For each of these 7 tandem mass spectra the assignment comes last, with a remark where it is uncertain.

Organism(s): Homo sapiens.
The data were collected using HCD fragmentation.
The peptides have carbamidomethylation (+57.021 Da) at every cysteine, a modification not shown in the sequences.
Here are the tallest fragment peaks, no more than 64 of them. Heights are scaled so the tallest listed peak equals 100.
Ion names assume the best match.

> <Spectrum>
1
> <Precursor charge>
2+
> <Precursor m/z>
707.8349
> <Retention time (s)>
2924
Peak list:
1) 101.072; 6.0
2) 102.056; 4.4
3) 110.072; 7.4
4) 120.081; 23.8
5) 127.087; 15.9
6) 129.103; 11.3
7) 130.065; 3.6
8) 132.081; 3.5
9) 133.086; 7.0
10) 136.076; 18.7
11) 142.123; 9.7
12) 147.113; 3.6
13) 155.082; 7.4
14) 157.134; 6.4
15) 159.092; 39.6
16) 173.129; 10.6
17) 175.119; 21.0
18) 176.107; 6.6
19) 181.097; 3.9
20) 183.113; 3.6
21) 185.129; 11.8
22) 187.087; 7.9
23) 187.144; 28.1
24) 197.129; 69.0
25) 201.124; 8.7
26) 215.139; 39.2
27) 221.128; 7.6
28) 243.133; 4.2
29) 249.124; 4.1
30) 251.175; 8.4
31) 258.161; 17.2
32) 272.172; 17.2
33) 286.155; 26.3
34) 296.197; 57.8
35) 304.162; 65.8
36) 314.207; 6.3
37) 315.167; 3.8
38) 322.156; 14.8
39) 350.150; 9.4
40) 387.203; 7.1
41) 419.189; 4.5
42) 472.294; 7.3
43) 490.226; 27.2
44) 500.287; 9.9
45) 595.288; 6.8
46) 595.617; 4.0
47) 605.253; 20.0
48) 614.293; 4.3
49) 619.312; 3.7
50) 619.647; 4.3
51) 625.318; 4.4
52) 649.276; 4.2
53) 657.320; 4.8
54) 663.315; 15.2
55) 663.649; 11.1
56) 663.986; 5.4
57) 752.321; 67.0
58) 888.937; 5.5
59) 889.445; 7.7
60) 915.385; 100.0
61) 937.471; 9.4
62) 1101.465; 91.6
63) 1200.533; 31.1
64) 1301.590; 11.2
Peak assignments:
- 102.056: immonium E
- 120.081: immonium F
- 136.076: immonium Y
- 159.092: immonium W
- 173.129: TV-CO internal
- 175.119: y1
- 183.113: TV-H2O internal
- 187.144: a2
- 197.129: b2-H2O
- 201.124: TV internal
- 215.139: b2
- 258.161: VW-CO internal
- 286.155: VW internal
- 296.197: b3-H2O
- 304.162: y2
- 314.207: b3
- 322.156: WY-CO internal
- 350.150: WY internal
- 387.203: TVW internal
- 419.189: y3
- 472.294: a4
- 490.226: y4
- 500.287: b4
- 605.253: y5
- 752.321: y6
- 915.385: y7
- 1101.465: y8
- 1200.533: y9
- 1301.590: y10
Hits: {"ITVWYFDADER": "99%"}
Chemical formula: C66H91N15O20
Measured neutral mass: 1413.655 Da

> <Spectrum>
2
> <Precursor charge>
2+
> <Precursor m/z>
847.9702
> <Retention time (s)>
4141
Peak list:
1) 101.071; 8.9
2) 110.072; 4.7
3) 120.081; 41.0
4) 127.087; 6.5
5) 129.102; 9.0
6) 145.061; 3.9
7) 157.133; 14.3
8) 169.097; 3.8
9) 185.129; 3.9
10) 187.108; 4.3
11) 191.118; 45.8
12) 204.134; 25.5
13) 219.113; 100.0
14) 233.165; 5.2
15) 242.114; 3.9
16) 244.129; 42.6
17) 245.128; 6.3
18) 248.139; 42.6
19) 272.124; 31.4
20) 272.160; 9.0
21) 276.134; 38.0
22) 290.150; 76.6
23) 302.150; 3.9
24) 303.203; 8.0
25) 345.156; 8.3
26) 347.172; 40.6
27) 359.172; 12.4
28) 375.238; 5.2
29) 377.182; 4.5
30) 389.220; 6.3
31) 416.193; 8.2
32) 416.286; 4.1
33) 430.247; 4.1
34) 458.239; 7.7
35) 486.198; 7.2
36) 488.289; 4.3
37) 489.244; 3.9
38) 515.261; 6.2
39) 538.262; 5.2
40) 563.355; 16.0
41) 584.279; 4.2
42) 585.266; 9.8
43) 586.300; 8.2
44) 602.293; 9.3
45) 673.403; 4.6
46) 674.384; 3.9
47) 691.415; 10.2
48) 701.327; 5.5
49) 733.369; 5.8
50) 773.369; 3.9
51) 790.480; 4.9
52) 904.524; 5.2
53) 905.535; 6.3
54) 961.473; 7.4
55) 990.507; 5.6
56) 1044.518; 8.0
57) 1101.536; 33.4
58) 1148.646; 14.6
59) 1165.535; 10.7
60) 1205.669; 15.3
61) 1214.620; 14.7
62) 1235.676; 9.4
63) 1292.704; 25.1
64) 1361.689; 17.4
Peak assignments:
- 101.071: immonium Q
- 120.081: immonium F
- 145.061: SG internal
- 157.133: AI-CO internal
- 185.129: AI internal
- 187.108: y2-NH3
- 191.118: a2
- 204.134: y2
- 219.113: b2
- 242.114: SGP internal
- 245.128: PF internal
- 248.139: QF-CO internal
- 272.160: AIS internal
- 276.134: QF internal
- 290.150: b3
- 302.150: GPF internal
- 303.203: y3
- 359.172: PFN internal
- 389.220: QFL internal
- 416.193: GPFN internal
- 416.286: y4
- 458.239: PFNV internal
- 488.289: VQFL internal
- 489.244: FNVQ internal
- 563.355: y5
- 586.300: PFNVQ internal
- 674.384: y6-NH3
- 691.415: y6
- 733.369: PFNVQF internal
- 790.480: y7
- 904.524: y8
- 1148.646: y10
- 1205.669: y11
- 1292.704: y12
Hits: {"AFAISGPFNVQFLVKG": "99%"}
Chemical formula: C82H123N19O20
Measured neutral mass: 1693.926 Da

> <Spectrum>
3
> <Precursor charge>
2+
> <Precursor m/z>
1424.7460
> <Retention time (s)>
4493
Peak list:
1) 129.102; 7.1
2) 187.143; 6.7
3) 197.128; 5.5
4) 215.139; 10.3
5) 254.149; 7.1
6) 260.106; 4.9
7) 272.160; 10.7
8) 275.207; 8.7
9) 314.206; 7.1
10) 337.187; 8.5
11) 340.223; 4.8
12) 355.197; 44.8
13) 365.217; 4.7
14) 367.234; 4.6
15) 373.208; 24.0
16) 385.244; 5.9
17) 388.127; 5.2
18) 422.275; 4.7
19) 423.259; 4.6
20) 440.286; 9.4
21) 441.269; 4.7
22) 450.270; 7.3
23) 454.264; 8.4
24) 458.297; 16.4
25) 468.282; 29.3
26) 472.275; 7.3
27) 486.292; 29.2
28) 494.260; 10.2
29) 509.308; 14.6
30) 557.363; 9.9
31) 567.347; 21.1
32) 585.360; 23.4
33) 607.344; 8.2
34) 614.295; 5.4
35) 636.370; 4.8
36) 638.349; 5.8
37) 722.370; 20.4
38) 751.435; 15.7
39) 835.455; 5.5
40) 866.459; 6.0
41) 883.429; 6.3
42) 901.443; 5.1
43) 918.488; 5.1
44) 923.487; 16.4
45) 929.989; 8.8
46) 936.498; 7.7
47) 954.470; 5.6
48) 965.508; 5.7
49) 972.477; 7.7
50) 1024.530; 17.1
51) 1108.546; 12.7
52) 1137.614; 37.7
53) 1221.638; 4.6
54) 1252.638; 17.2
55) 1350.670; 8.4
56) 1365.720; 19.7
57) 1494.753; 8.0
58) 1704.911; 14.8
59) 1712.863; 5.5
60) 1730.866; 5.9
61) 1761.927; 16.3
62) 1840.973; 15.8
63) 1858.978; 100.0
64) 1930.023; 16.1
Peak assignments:
- 129.102: y1-H2O
- 187.143: LT-CO internal
- 197.128: LT-H2O internal
- 215.139: LT internal
- 254.149: b3-H2O
- 260.106: VC internal
- 272.160: b3
- 275.207: y2
- 314.206: TLV internal
- 355.197: b4-H2O
- 365.217: PGPL internal
- 373.208: b4
- 385.244: GLTL internal
- 422.275: y3
- 458.297: a5
- 468.282: b5-H2O
- 486.292: b5
- 494.260: PGPLE internal
- 509.308: y4
- 557.363: a6
- 567.347: b6-H2O
- 585.360: b6
- 607.344: PGPLEL internal
- 638.349: y5
- 751.435: y6
- 866.459: y7
- 901.443: b9-H2O
- 923.487: y8
- 929.989: y17²⁺
- 965.508: y18²⁺
- 972.477: b10-H2O
- 1024.530: y9
- 1137.614: y10
- 1252.638: y11
- 1365.720: y12
- 1494.753: y13
- 1704.911: y15
- 1761.927: y16
- 1840.973: y17-H2O
- 1858.978: y17
- 1930.023: y18
Hits: {"TGLTLVCSSAPGPLELDLTGDLESFKK": "99%"}
Chemical formula: C125H206N30O43S
Measured neutral mass: 2847.477 Da

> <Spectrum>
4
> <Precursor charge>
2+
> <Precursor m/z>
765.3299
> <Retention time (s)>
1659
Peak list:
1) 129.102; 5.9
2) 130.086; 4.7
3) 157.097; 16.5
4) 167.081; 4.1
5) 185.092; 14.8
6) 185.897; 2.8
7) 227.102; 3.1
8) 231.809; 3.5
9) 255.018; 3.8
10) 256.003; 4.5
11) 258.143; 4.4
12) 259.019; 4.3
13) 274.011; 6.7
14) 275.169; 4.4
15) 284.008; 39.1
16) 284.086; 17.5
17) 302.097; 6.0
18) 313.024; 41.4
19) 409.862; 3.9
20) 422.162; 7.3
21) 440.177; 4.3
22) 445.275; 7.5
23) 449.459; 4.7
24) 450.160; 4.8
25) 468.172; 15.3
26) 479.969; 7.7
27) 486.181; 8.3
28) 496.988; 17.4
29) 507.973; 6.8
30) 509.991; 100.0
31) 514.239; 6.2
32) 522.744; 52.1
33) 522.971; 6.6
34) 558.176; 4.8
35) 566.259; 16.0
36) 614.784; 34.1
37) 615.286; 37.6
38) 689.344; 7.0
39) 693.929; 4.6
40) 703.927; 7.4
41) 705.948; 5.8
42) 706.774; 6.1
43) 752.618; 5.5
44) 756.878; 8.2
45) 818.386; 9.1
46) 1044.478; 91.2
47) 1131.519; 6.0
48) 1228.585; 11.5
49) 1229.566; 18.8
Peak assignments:
- 129.102: y1-H2O
- 130.086: y1-NH3
- 157.097: PS-CO internal
- 167.081: PS-H2O internal
- 185.092: PS internal
- 227.102: PE internal
- 258.143: y2-NH3
- 275.169: y2
- 284.086: b3-H2O
- 302.097: b3
- 445.275: y4
- 468.172: b5-H2O
- 486.181: b5
- 522.744: y9²⁺
- 566.259: y10²⁺
- 614.784: y11²⁺
- 615.286: y11²⁺ iso1
- 689.344: y6
- 818.386: y7
- 1044.478: y9
- 1131.519: y10
Hits: {"EGDPSPEEDEGIQK": "99%"}
Chemical formula: C62H96N16O29
Measured neutral mass: 1528.645 Da

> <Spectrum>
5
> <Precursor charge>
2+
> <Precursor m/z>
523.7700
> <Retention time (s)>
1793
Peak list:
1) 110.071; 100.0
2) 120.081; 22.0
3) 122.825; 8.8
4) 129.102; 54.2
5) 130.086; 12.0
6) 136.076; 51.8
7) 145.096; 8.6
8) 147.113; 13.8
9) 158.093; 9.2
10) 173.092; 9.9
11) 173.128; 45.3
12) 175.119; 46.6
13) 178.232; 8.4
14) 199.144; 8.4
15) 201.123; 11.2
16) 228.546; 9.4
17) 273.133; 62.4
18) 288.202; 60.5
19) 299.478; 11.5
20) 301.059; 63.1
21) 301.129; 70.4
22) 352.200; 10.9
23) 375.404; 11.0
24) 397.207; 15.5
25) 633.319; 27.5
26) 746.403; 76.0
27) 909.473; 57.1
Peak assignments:
- 110.071: immonium H
- 136.076: immonium Y
- 158.093: y1-NH3
- 173.128: LS-CO internal
- 175.119: y1
- 201.123: LS internal
- 273.133: a2
- 288.202: y2
- 301.129: b2
- 633.319: y5
- 746.403: y6
- 909.473: y7
Hits: {"HYLSEELR": "75%"}
Measured neutral mass: 1045.525 Da

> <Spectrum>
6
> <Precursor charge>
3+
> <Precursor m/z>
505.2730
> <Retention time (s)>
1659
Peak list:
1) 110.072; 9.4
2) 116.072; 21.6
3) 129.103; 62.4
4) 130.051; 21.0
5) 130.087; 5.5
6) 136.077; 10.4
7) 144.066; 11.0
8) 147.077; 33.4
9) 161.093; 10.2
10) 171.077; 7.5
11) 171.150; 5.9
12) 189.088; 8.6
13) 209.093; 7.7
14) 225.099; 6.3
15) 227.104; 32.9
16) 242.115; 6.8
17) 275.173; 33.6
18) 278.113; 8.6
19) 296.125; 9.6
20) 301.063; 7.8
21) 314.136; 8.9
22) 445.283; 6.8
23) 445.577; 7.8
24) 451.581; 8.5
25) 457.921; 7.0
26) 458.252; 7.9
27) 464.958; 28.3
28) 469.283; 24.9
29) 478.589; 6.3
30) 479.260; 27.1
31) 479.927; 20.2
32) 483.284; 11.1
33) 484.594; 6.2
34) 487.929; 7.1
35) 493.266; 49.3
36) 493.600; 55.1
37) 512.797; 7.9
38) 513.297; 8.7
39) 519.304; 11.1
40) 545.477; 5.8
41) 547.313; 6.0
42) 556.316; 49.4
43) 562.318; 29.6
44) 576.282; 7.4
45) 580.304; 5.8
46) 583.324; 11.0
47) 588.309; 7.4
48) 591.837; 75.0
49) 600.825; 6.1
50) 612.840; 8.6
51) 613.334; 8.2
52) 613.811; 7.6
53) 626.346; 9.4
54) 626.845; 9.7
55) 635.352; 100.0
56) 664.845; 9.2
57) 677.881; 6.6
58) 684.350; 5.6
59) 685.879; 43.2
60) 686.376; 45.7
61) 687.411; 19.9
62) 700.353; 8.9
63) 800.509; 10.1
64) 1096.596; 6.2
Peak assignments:
- 110.072: immonium H
- 116.072: a1
- 130.051: y1-NH3
- 144.066: b1
- 147.077: y1
- 161.093: TS-CO internal
- 171.077: TS-H2O internal
- 189.088: TS internal
- 225.099: SH internal
- 227.104: b2-H2O
- 275.173: y2
- 314.136: b3-H2O
- 445.283: y4
- 469.283: y8²⁺
- 512.797: y9²⁺
- 513.297: y9²⁺ iso1
- 547.313: y10-H2O²⁺
- 556.316: y10²⁺
- 583.324: y11-NH3²⁺
- 591.837: y11²⁺
- 626.346: y12-H2O²⁺
- 626.845: y12-NH3²⁺
- 635.352: y12²⁺
- 685.879: y13²⁺
- 686.376: y13²⁺ iso1
- 687.411: y6
- 800.509: y7
Hits: {"(ac)-TTSASSHLNKGIKQ": "99%"}
Chemical formula: C63H108N20O23
Measured neutral mass: 1512.797 Da

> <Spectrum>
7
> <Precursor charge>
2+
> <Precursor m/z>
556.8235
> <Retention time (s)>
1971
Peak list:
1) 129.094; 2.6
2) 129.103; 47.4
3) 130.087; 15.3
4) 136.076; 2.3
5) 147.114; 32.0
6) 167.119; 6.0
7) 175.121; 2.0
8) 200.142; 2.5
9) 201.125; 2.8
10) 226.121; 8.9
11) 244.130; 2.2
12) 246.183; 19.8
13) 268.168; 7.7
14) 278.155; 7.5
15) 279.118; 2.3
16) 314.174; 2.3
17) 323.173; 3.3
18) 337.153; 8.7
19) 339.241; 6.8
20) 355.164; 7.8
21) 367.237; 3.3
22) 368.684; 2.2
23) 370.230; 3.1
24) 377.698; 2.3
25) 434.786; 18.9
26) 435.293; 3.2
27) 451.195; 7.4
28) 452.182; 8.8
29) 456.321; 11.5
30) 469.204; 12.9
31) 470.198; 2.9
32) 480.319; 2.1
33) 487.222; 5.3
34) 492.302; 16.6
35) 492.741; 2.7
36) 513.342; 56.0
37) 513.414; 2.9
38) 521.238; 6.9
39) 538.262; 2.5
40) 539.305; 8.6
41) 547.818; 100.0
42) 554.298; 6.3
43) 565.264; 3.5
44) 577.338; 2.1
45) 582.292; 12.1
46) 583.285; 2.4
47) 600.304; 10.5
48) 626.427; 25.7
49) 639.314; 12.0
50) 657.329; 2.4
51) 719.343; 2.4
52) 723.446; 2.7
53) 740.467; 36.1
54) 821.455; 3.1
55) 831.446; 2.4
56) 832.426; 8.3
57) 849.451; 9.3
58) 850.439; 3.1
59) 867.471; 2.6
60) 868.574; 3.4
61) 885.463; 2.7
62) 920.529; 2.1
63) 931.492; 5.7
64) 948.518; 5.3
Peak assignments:
- 129.103: y1-H2O
- 130.087: y1-NH3
- 147.114: y1
- 244.130: DK internal
- 246.183: y2
- 268.168: IGP internal
- 355.164: b3-H2O
- 367.237: GPLV internal
- 368.684: b7-H2O²⁺
- 377.698: b7²⁺
- 434.786: y8²⁺
- 456.321: y4
- 469.204: b4-H2O
- 470.198: b4-NH3
- 487.222: b4
- 492.302: y9²⁺
- 513.342: y5
- 547.818: precursor-H2O²⁺
- 582.292: b5-H2O
- 583.285: b5-NH3
- 600.304: b5
- 626.427: y6
- 639.314: b6-H2O
- 657.329: b6
- 723.446: y7-NH3
- 740.467: y7
- 849.451: b8-H2O
- 850.439: b8-NH3
- 867.471: b8
- 868.574: y8
- 948.518: b9-H2O
Hits: {"EDKNIGPLVK": "99%"}
Chemical formula: C49H85N13O16
Measured neutral mass: 1111.632 Da